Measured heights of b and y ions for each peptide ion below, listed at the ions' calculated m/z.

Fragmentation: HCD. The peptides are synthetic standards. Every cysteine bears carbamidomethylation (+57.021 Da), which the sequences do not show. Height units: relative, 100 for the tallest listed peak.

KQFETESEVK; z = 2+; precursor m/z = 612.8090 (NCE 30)
147.1128 49 y(1)
246.1812 40 y(2)
257.1608 16 b(2)
375.2238 3 y(3)
404.2292 9 b(3)
462.2558 21 y(4)
490.2220 2 b(8)++
533.2719 7 b(4)
539.7562 20 b(9)++
548.7615 5 y(9)++
591.2985 10 y(5)
634.3195 5 b(5)
692.3461 25 y(6)
763.3621 11 b(6)
821.3887 21 y(7)
850.3941 9 b(7)
968.4571 100 y(8)
979.4367 55 b(8)
1078.5051 42 b(9)
1096.5157 59 y(9)

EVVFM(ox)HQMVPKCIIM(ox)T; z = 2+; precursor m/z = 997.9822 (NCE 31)
229.1183 16 b(2)
267.1009 28 y(2)
328.1867 8 b(3)
380.1850 17 y(3)
751.8513 6 b(12)++
808.3933 8 b(13)++
878.4474 92 y(7)
887.4080 19 b(7)
938.4531 7 b(15)++
977.5158 17 y(8)
1018.4485 25 b(8)
1108.5563 18 y(9)
1117.5168 100 b(9)
1373.6738 10 y(11)

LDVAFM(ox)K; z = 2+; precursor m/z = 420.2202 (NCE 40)
147.1128 100 y(1)
229.1183 76 b(2)
294.1482 92 y(2)
441.2166 51 y(3)
512.2537 39 y(4)
611.3221 17 y(5)
726.3491 10 y(6)

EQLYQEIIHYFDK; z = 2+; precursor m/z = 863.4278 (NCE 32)
147.1128 22 y(1)
258.1085 100 b(2)
262.1397 22 y(2)
371.1925 39 b(3)
409.2082 19 y(3)
534.2559 16 b(4)
572.2715 36 y(4)
709.3304 63 y(5)
734.8772 9 y(11)++
822.4145 30 y(6)
935.4985 25 y(7)
1064.5411 32 y(8)
1192.5997 18 y(9)
1355.6631 30 y(10)
1468.7471 11 y(11)

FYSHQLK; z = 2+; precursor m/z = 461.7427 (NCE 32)
147.1128 48 y(1)
260.1969 19 y(2)
263.1608 6 y(4)++
306.6768 9 y(5)++
311.1390 13 b(2)
388.2085 17 y(6)++
388.2554 28 y(3)
525.3143 23 y(4)
612.3464 100 y(5)
663.2885 15 b(5)
775.4097 43 y(6)

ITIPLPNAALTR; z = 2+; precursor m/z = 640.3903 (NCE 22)
175.1190 1 y(1)
215.1390 14 b(2)
276.1666 1 y(2)
328.2231 6 b(3)
371.7140 6 y(7)++
389.2507 1 y(3)
425.2758 2 b(4)
428.2560 1 y(8)++
460.2878 1 y(4)
476.7823 95 y(9)++
531.3250 1 y(5)
533.3244 41 y(10)++
538.3599 4 b(5)
583.8482 1 y(11)++
645.3679 1 y(6)
742.4206 23 y(7)
855.5047 3 y(8)
891.5298 1 b(9)
952.5574 100 y(9)
1065.6415 4 y(10)
1166.6892 1 y(11)

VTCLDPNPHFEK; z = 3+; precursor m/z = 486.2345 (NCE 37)
147.1128 20 y(1)
201.1234 25 b(2)
276.1554 8 y(2)
280.6450 3 y(4)++
329.1714 7 y(5)++
361.1540 3 b(3)
386.1928 2 y(6)++
423.2238 33 y(3)
434.7192 25 y(7)++
492.2327 3 y(8)++
560.2827 24 y(4)
589.2650 2 b(5)
628.7900 1 y(10)++
657.3355 100 y(5)
771.3784 11 y(6)
868.4312 59 y(7)
983.4581 11 y(8)
1096.5422 4 y(9)

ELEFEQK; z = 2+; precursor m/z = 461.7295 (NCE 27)
147.1128 19 y(1)
243.1339 13 b(2)
275.1714 31 y(2)
276.1448 3 y(4)++
340.6661 2 y(5)++
372.1765 2 b(3)
397.2082 4 y(6)++
404.2140 30 y(3)
519.2449 1 b(4)
551.2824 100 y(4)
680.3250 84 y(5)
793.4091 6 y(6)

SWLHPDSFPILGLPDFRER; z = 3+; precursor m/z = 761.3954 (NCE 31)
175.1190 6 y(1)
274.1186 16 b(2)
304.1692 8 y(4)++
387.2027 3 b(3)
410.2090 2 y(6)++
524.2616 11 b(4)
534.2509 1 b(9)++
551.8038 1 y(9)++
607.3311 6 y(4)
656.8723 6 y(11)++
730.4064 2 y(12)++
773.9225 22 y(13)++
819.4108 6 y(6)
831.4359 5 y(14)++
879.9623 100 y(15)++
948.4918 14 y(16)++
970.4418 2 b(8)
989.5163 2 y(8)
1005.0338 6 y(17)++

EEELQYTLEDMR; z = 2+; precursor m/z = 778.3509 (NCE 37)
175.1190 27 y(1)
259.0925 31 b(2)
306.1594 100 y(2)
388.1351 19 b(3)
421.1864 10 y(3)
550.2289 13 y(4)
663.3130 11 y(5)
764.3607 31 y(6)
927.4241 46 y(7)
1055.4827 26 y(8)
1168.5667 14 y(9)
1297.6093 6 y(10)

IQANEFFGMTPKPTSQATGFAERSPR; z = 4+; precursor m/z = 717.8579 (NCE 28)
175.1190 1 y(1)
242.1499 34 b(2)
258.1561 1 y(4)++
313.1870 6 b(3)
427.2299 1 b(4)
577.3042 4 y(16)+++
610.9868 4 y(17)+++
654.6669 2 y(18)+++
673.6741 13 y(19)+++
722.6968 16 y(20)+++
752.8788 10 y(14)++
771.7197 19 y(21)+++
814.7339 10 y(22)+++
852.7482 24 y(23)+++
865.4526 18 y(16)++
876.4272 100 y(24)+++
907.4308 2 b(8)
915.9765 7 y(17)++
919.1134 11 y(25)+++
981.4967 2 y(18)++
1010.0074 10 y(19)++
1083.5416 6 y(20)++

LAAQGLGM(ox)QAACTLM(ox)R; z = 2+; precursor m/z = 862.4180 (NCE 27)
175.1190 14 y(1)
185.1284 31 b(2)
256.1656 16 b(3)
322.1544 16 y(2)
384.2242 15 b(4)
435.2384 11 y(3)
441.2456 23 b(5)
536.2861 24 y(4)
554.3297 14 b(6)
557.2461 4 y(9)++
585.7568 3 y(10)++
611.3511 4 b(7)
642.2989 4 y(11)++
670.8096 18 y(12)++
696.3168 39 y(5)
734.8389 30 y(13)++
758.3865 6 b(8)
767.3539 54 y(6)
770.3575 36 y(14)++
805.8760 5 y(15)++
838.3910 47 y(7)
886.4451 7 b(9)
957.4822 9 b(10)
966.4495 40 y(8)
1028.5193 7 b(11)
1113.4850 18 y(9)
1170.5065 100 y(10)
1188.5500 3 b(12)
1283.5905 19 y(11)
1289.5977 2 b(13)
1340.6119 62 y(12)
1468.6705 5 y(13)
1539.7076 4 y(14)
1549.7172 1 b(15)